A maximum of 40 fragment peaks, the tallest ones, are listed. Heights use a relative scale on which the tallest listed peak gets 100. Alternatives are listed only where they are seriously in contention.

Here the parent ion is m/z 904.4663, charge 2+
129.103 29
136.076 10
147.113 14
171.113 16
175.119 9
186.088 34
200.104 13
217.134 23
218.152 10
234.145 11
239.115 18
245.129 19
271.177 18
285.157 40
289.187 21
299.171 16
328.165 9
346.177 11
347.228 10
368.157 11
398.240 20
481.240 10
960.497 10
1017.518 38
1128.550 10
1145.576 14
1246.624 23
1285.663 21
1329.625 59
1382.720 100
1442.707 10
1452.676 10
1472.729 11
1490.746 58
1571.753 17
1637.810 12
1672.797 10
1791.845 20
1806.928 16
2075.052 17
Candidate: AVFPFTQGGAQMNAVAAK [fairly confident]
Mods: none
Elemental formula: C81H126N22O23S
Calculated monoisotopic mass: 1806.9087 Da
Precursor error: +5.2 ppm
Explained intensity: 46%
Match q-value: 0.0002
Residues the ladder does not order: A1-V2, P4-F5, G9-V15
Matched peaks: 147.113: y1; 218.152: y2; 289.187: y3; 960.497: y10; 1017.518: y11; 1145.576: y12; 1246.624: y13; 1490.746: y15; 1637.810: y16; 171.113: b2; 129.103: y1-H2O; 271.177: y3-H2O; 1128.550: y12-NH3; 1472.729: y15-H2O; 186.088: internal GGA; 285.157: internal NAV; 328.165: internal PFT-H2O; 346.177: internal PFT

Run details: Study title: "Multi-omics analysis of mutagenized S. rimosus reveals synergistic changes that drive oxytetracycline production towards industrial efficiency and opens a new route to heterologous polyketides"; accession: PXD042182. This sample is of Streptomyces rimosus subsp. rimosus origin. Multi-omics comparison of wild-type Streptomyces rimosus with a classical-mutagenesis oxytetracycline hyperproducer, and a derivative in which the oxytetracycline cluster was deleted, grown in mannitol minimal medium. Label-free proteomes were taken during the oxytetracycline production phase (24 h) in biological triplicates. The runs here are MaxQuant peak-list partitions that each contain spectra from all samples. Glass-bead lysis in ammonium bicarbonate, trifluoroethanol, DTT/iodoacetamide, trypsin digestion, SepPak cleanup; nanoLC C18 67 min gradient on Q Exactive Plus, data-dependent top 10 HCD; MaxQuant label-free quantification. The sample: material: cells. The proteins underwent trypsin digestion. Charge deconvolution was applied to those fragments whose charge was readable.